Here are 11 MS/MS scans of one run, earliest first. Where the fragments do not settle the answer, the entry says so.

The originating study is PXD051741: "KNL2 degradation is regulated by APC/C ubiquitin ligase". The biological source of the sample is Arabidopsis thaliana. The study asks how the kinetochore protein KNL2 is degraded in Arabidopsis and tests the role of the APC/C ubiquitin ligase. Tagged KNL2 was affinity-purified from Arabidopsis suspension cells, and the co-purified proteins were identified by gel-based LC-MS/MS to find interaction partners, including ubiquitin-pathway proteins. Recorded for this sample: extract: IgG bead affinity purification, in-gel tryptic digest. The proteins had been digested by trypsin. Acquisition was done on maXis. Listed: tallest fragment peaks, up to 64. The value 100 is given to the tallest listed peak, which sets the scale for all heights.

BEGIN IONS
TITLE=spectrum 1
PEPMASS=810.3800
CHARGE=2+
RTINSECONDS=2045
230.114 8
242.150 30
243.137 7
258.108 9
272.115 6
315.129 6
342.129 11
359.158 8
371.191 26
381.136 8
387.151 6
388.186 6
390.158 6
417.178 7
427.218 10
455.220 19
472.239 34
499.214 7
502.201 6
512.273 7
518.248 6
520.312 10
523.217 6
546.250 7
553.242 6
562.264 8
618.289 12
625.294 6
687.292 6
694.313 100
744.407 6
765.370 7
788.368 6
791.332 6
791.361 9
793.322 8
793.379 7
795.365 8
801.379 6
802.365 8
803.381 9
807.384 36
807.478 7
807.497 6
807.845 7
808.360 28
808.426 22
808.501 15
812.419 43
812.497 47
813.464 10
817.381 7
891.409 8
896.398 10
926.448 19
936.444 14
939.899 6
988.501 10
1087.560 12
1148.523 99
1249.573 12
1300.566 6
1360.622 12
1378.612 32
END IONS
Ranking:
1. LQETPDEIPEGGTPH (highly likely, 90%)
Precursor mass error: -1.3 ppm
Specificity: one end was not made by the enzyme
Assignments:
694.313 → y7
936.444 → y9 +EI
1148.523 → y11 +PD
1249.573 → y12 +T
625.294 → y12^2
1378.612 → y13 +E
242.150 → b2 +LQ
371.191 → b3 +E
472.239 → b4 +T
926.448 → b8
1360.622 → y13-H2O
455.220 → b4-NH3
795.365 → b7-H2O
801.379 → precursor-H2O^2
230.114 → int(QE-CO)
258.108 → int(QE)
342.129 → int(PDE)
359.158 → int(QET)

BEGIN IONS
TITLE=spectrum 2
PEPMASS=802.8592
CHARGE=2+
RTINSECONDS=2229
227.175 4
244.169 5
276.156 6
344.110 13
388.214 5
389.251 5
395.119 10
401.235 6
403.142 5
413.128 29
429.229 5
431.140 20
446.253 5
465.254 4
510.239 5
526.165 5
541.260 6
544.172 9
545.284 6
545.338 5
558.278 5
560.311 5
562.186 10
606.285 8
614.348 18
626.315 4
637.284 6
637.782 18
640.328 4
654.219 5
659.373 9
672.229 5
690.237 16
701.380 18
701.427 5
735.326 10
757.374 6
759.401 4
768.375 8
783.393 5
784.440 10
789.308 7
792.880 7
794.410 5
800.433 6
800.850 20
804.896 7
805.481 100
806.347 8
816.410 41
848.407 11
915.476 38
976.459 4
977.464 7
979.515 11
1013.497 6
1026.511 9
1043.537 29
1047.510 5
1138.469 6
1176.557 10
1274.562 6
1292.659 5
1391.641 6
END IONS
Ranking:
1. [+42.0106]-EGDSMQVDSPAAVEK (highly likely, 85%)
2. none of these (less likely, 15%)
Precursor mass error: +0.2 ppm
Assignments:
276.156 → y2 +EK
446.253 → y4 +AV
614.348 → y6 +PA
701.380 → y7 +S
816.410 → y8 +D
915.476 → y9 +V
1043.537 → y10 +Q
344.110 → b3 +[+42.0106]-EGD
431.140 → b4 +S
562.186 → b5 +M
690.237 → b6 +Q
789.308 → b7 +V
429.229 → y4-NH3
1026.511 → y10-NH3
413.128 → b4-H2O
544.172 → b5-H2O
672.229 → b6-H2O
403.142 → a4

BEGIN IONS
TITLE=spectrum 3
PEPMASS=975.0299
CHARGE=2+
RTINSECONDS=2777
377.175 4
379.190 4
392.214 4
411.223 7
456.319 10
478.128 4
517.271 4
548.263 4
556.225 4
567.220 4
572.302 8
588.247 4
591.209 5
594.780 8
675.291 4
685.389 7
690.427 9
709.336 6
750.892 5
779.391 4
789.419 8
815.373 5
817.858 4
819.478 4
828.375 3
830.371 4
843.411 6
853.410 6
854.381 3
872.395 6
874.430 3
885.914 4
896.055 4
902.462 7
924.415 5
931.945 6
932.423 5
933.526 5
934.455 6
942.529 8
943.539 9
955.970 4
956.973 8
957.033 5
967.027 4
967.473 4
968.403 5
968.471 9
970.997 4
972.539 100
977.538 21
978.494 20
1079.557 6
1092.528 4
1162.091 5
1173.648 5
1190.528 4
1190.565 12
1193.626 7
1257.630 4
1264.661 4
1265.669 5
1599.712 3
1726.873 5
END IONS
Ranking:
1. VSSAGGLLAM[+15.9949]LNEPHPVLK (highly likely, 90%)
Precursor mass error: +0.0 ppm
Specificity: one end was not made by the enzyme
Assignments:
456.319 → y4
690.427 → y6 +PH
819.478 → y7 +E
933.526 → y8 +N
1193.626 → y10 +M[+15.9949]L
1264.661 → y11 +A
572.302 → b7
685.389 → b8 +L
1265.669 → y11 13C

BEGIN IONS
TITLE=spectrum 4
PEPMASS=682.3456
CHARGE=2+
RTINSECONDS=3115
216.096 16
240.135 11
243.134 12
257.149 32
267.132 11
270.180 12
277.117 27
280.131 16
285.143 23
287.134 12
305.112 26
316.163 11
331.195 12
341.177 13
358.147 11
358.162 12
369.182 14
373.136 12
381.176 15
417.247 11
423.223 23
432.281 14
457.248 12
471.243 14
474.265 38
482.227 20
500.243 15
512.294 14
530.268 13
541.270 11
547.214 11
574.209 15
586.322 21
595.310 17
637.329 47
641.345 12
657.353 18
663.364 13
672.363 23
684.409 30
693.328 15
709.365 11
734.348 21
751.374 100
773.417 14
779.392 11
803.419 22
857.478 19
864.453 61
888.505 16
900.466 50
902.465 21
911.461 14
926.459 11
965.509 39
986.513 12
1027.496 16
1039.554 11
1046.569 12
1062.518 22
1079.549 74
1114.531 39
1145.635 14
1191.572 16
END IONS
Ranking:
1. [+42.0106]-LENTLNYGLER (highly likely, 85%)
2. none of these (less likely, 15%)
Precursor mass error: -1.0 ppm
Assignments:
417.247 → y3 +LER
474.265 → y4 +G
637.329 → y5 +Y
751.374 → y6 +N
864.453 → y7 +L
965.509 → y8 +T
1079.549 → y9 +N
285.143 → b2 +[+42.0106]-LE
500.243 → b4 +NT
287.134 → y2-NH3
457.248 → y4-NH3
734.348 → y6-NH3
1062.518 → y9-NH3
1191.572 → y10-NH3
267.132 → b2-H2O
381.176 → b3-H2O
482.227 → b4-H2O
595.310 → b5-H2O
709.365 → b6-H2O
257.149 → a2
216.096 → int(NT)
243.134 → int(LE)

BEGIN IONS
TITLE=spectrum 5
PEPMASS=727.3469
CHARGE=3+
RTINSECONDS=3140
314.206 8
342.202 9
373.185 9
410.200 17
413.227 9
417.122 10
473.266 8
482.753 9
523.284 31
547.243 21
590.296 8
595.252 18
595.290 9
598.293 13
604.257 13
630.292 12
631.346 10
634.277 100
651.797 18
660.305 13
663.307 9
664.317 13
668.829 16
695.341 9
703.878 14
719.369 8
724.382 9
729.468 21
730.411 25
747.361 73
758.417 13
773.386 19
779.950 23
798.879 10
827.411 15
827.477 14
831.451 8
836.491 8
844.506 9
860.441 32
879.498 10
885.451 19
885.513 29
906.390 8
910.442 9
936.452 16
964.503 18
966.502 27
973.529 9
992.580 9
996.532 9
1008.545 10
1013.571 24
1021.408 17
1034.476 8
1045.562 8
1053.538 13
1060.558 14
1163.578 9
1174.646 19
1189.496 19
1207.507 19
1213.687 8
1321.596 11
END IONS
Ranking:
1. [+42.0106]-KYEAEDQDVSLLLSEQDR (less likely, 35%)
2. none of these (more likely than not, 65%)
Assignments:
547.243 → y4
634.277 → y5 +S
747.361 → y6 +L
860.441 → y7 +L
973.529 → y8 +L
1060.558 → y9 +S
1021.408 → b8
1207.507 → b10 +VS
604.257 → b10^2
1189.496 → b10-H2O
595.252 → b10-H2O^2
651.797 → b11-H2O^2
314.206 → int(SLL)

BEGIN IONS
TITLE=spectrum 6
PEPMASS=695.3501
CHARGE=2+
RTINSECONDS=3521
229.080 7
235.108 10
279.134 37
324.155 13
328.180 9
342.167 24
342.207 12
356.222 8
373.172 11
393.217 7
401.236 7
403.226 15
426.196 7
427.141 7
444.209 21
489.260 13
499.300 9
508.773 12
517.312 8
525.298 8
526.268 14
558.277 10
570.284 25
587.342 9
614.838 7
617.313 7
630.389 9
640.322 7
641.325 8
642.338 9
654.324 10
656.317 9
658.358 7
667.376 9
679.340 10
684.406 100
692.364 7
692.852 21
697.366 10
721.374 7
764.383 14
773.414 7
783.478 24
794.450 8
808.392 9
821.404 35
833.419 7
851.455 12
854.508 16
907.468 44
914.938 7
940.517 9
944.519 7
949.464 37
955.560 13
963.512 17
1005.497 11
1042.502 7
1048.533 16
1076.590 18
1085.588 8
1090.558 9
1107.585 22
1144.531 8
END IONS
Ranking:
1. [+26.0157]-DSIVQGFQWGAR (more likely than not, 70%)
2. none of these (less likely, 30%)
Assignments:
489.260 → y4
617.313 → y5 +Q
764.383 → y6 +F
821.404 → y7 +G
949.464 → y8 +Q
1048.533 → y9 +V
229.080 → b2 +[+26.0157]-DS
342.167 → b3 +I
1144.531 → b10
324.155 → b3-H2O

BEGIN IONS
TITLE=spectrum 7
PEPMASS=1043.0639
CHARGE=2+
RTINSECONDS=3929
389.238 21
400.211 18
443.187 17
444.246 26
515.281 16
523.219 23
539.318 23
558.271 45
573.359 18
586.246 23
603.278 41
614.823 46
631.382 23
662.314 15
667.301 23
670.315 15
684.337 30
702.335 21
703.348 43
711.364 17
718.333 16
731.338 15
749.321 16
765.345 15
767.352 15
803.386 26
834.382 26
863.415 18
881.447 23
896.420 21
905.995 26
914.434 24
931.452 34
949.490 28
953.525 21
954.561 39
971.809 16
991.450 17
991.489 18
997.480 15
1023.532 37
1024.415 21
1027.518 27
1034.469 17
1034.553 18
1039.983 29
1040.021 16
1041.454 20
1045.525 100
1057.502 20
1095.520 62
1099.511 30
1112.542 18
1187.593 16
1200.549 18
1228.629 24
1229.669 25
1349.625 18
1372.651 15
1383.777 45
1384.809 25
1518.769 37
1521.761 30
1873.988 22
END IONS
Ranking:
1. SGGSNSLVTQLSGGPLGALLEK (more likely than not, 75%)
2. none of these (less likely, 25%)
Assignments:
389.238 → y3 +LEK
573.359 → y5 +AL
954.561 → y10
1383.777 → y14
603.278 → b7
702.335 → b8 +V
803.386 → b9 +T
931.452 → b10 +Q
586.246 → b7-NH3
684.337 → b8-H2O
1034.553 → precursor-NH3^2

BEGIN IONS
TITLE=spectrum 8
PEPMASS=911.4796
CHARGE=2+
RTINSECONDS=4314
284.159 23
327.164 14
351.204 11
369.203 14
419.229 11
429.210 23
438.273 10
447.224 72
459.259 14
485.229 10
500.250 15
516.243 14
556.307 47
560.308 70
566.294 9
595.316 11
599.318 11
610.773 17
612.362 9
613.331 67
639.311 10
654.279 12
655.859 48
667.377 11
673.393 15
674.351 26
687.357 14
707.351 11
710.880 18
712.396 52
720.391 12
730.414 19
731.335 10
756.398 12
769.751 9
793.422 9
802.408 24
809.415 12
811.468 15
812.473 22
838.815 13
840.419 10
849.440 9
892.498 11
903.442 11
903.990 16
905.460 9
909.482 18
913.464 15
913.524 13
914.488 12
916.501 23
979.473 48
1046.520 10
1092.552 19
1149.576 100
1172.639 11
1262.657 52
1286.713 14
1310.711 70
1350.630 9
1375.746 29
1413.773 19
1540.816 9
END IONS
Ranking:
1. [+42.0106]-LQYLLGIDDSTATTLR (about even, 40%)
2. none of these (about even, 60%)
Assignments:
979.473 → y9
1092.552 → y10 +I
1149.576 → y11 +G
1262.657 → y12 +L
1375.746 → y13 +L
284.159 → b2 +[+42.0106]-LQ
447.224 → b3 +Y
560.308 → b4 +L
673.393 → b5 +L
730.414 → b6 +G
429.210 → b3-H2O
419.229 → a3

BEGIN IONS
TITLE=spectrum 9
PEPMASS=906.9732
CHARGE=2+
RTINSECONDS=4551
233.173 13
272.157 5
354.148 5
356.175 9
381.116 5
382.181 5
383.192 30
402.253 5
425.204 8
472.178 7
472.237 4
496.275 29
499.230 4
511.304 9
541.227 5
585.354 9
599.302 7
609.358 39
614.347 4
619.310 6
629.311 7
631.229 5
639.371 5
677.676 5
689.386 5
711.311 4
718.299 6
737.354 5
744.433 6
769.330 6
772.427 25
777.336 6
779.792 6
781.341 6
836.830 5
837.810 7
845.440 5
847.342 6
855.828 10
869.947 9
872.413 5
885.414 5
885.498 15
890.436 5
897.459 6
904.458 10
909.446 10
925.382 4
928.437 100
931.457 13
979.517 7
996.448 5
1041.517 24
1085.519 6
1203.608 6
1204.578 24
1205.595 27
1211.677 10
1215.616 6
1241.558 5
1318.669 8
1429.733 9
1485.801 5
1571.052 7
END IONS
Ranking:
1. [+26.0157]-LDQLIYIPLPDEDSR (about even, 40%)
2. none of these (about even, 60%)
Assignments:
718.299 → y6
928.437 → y8 +PL
1041.517 → y9 +I
1204.578 → y10 +Y
383.192 → b3 +[+26.0157]-LDQ
496.275 → b4 +L
609.358 → b5 +I
772.427 → b6 +Y
885.498 → b7 +I

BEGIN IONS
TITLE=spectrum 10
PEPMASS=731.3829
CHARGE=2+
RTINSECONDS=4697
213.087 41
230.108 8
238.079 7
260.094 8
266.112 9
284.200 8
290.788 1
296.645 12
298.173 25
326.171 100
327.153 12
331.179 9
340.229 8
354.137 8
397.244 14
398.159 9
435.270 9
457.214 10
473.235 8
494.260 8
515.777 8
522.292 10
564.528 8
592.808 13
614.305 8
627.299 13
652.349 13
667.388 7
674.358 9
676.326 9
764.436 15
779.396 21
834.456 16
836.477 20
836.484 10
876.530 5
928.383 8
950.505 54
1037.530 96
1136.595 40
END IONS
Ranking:
1. [+26.0157]-EGLVSDAIESFIR (highly likely, 90%)
Precursor mass error: +0.1 ppm
Assignments:
435.270 → y3 +FIR
764.436 → y6 +IES
950.505 → y8 +DA
1037.530 → y9 +S
1136.595 → y10 +V
213.087 → b2 +[+26.0157]-EG
326.171 → b3 +L
627.299 → b6 +VSD
494.260 → b5-H2O
298.173 → a3

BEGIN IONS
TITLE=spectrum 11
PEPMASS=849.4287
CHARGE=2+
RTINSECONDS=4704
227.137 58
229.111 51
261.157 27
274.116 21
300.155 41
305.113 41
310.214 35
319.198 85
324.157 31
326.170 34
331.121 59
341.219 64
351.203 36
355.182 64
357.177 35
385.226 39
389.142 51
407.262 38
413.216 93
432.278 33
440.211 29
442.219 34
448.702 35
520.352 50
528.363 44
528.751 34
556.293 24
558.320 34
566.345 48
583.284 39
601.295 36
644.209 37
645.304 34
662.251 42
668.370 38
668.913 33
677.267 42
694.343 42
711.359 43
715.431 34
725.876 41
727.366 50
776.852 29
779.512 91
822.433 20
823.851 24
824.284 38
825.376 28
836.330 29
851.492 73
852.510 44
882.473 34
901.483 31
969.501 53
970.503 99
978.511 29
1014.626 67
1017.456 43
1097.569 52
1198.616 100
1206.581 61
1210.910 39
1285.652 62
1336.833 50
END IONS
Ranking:
1. [+42.0106]-LAWSTQFENFLATK (highly likely, 85%)
2. none of these (less likely, 15%)
Precursor mass error: -1.9 ppm
Assignments:
319.198 → y3 +ATK
432.278 → y4 +L
822.433 → y7 +ENF
969.501 → y8 +F
1097.569 → y9 +Q
1198.616 → y10 +T
1285.652 → y11 +S
227.137 → b2 +[+42.0106]-LA
413.216 → b3 +W
601.295 → b5 +ST
727.366 → y12-H2O^2
583.284 → b5-H2O
711.359 → b6-H2O
385.226 → a3